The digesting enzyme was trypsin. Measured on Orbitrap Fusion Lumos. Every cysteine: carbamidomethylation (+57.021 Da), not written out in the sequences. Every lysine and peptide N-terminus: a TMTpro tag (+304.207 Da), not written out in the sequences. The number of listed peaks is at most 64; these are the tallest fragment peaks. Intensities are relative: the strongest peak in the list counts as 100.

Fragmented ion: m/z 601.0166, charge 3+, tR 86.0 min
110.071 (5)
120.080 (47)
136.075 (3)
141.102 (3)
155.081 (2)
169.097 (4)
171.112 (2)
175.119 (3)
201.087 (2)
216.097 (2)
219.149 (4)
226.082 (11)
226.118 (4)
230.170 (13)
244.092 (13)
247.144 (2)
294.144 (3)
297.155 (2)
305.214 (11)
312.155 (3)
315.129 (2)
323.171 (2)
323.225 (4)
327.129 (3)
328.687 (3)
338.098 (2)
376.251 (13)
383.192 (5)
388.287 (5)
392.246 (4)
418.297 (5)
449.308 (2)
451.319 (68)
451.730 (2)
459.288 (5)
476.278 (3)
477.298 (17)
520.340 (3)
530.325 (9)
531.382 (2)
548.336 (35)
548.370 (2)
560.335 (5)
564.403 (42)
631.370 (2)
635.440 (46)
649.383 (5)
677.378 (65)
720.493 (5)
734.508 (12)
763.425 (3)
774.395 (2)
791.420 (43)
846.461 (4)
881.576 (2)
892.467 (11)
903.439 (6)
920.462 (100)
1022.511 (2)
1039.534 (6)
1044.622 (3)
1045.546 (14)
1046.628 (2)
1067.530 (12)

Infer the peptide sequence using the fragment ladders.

Charge 3+ and m/z 601.0166 put the neutral mass of the precursor at 1800.028 Da.

Stepping through the y ions from the C-terminus, beginning from water plus a proton (19.018):
y1 451.319: +432.301 = K(+304.21)
y2 564.403: +113.084 = L/I
y3 635.440: +71.037 = A
y4 734.508: +99.068 = V
y5 881.576: +147.068 = F
From the last y ion to the whole peptide (MH+): 919.46 = a gap that this step does not resolve

Stepping through the b ions from the N-terminus, beginning from a proton (1.007):
b1 376.251: +375.244 = A with the terminal +304.21
b2 477.298: +101.047 = T
b3 548.336: +71.038 = A
b4 677.378: +129.042 = E
b5 791.420: +114.042 = N
b6 920.462: +129.042 = E
b7 1067.530: +147.068 = F

The matched sequence, ATAENEFVALK, has a theoretical mass of 1800.028 Da. The masses do not tell L from I, so that choice is not read from the ladders.

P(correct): 0.95
Other contenders: TAAENEFVALK, probability 0.05
Peak annotations for the first candidate:
451.319 y(1)
564.403 y(2)
635.440 y(3)
734.508 y(4)
881.576 y(5)
376.251 b(1)
477.298 b(2)
548.336 b(3)
677.378 b(4)
791.420 b(5)
920.462 b(6)
1067.530 b(7)
459.288 b(2)-H2O
530.325 b(3)-H2O
774.395 b(5)-NH3
903.439 b(6)-NH3
449.308 a(2)
520.340 a(3)
649.383 a(4)
763.425 a(5)
892.467 a(6)
1039.534 a(7)
171.112 internal VA
201.087 internal AE
216.097 internal EN-CO
219.149 internal FV-CO
226.082 internal EN-H2O
244.092 internal EN
247.144 internal FV
315.129 internal AEN
120.080 imm F
305.214 cleaved tag